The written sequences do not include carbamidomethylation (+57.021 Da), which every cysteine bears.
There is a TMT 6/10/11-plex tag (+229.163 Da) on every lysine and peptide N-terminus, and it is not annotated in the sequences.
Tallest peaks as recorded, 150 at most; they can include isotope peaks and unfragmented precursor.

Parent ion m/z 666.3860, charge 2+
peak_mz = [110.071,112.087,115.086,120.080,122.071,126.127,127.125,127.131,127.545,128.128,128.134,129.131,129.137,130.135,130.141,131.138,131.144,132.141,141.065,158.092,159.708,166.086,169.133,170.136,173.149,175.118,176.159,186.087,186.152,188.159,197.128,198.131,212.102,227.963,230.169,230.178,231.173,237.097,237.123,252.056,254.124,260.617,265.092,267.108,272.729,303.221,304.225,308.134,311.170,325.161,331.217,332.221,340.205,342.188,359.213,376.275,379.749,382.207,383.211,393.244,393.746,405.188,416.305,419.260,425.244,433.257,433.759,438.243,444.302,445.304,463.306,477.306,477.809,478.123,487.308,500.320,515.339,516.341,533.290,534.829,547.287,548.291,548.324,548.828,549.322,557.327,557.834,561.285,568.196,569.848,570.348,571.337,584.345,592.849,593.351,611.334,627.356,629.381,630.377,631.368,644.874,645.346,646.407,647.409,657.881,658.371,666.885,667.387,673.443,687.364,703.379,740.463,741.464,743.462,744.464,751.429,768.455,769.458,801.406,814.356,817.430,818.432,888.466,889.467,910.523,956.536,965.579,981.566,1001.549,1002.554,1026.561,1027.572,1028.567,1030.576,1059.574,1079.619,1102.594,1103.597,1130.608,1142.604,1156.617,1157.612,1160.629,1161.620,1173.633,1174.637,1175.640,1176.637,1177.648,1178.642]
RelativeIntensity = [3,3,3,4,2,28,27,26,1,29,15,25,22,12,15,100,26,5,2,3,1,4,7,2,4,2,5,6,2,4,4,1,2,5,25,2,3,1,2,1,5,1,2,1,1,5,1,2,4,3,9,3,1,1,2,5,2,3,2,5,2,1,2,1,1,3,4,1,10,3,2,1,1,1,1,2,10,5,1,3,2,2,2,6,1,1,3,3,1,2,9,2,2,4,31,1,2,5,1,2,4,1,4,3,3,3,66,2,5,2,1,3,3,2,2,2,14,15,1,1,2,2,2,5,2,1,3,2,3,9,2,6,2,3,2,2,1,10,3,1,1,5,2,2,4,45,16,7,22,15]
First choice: TIANRPVNAF, 0.99
Modifications: only the fixed ones | Chemical formula: C57[13C]4H99N16[15N]O16 | Precursor error: +1.1 ppm | From protein: Glutactin (Glt, P33438) | Residues: 78-87 | Species: Drosophila melanogaster | Specificity: one end was not made by the enzyme
Annotated peaks: [(112.09, "Imm-R-NH3"), (120.08, "Imm-F"), (126.13, "reporter"), (127.13, "reporter"), (127.13, "reporter"), (128.13, "reporter"), (128.13, "reporter"), (129.13, "reporter"), (129.14, "reporter"), (130.14, "reporter"), (130.14, "reporter"), (131.14, "reporter"), (131.14, "reporter"), (132.14, "reporter iso1"), (166.09, "y1"), (230.17, "intact tag"), (231.17, "intact tag iso1"), (237.12, "y2"), (303.22, "a1"), (304.23, "a1 iso1"), (331.22, "b1"), (332.22, "b1 iso1"), (393.24, "b5^2"), (393.75, "b5^2 iso1"), (416.31, "a2"), (433.26, "b6-NH3^2"), (444.30, "b2"), (445.30, "b2 iso1"), (515.34, "b3"), (516.34, "b3 iso1"), (547.29, "y5"), (548.32, "b8^2"), (629.38, "b4"), (768.46, "b5-NH3"), (817.43, "y7"), (888.47, "y8"), (1001.55, "y9")]

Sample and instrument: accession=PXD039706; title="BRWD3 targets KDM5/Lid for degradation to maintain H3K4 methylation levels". Source species: Drosophila melanogaster. Sample conditions: material: embryos; time: 18-24 h after egg laying; extract: anti-HA immunoprecipitation; mixed conditions: BRWD3-HA IP and Oregon-R control IP, 3 replicates each. Digestion protease: trypsin. The instrument in this experiment was Orbitrap Fusion; ions were fragmented by HCD.